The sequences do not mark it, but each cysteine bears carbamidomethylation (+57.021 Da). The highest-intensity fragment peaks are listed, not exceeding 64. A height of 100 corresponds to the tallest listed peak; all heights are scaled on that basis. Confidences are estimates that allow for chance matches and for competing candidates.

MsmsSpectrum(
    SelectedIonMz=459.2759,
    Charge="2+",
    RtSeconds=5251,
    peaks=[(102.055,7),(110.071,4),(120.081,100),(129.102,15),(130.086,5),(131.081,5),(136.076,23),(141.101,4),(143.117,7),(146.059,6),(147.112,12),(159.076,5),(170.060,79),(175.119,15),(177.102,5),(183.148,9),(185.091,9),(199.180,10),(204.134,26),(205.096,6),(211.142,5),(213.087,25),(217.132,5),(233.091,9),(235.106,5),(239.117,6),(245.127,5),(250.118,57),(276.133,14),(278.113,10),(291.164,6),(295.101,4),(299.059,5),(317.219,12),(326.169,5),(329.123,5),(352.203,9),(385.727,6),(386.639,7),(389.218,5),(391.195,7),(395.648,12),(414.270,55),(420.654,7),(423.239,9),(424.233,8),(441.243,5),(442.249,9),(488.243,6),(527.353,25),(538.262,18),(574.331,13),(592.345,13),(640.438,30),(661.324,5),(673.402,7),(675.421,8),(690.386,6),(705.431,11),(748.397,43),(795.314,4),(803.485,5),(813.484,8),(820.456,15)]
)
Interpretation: NYLLPLGK
Confidence in the match: 99%
Monoisotopic mass: 916.5382 Da
Error: -1.0 ppm
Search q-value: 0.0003
Residues the ladder does not order: N1-Y2
Peak assignments:
250.118  a2
414.270  y4
640.438  y6
204.134  y2
527.353  y5
136.076  immonium Y
129.102  y1-18
147.112  y1
317.219  y3
278.113  b2
391.195  b3
130.086  y1-17

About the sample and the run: The proteins underwent trypsin digestion. The measurements used Orbitrap Exploris 480 as the mass spectrometer and HCD for fragmentation.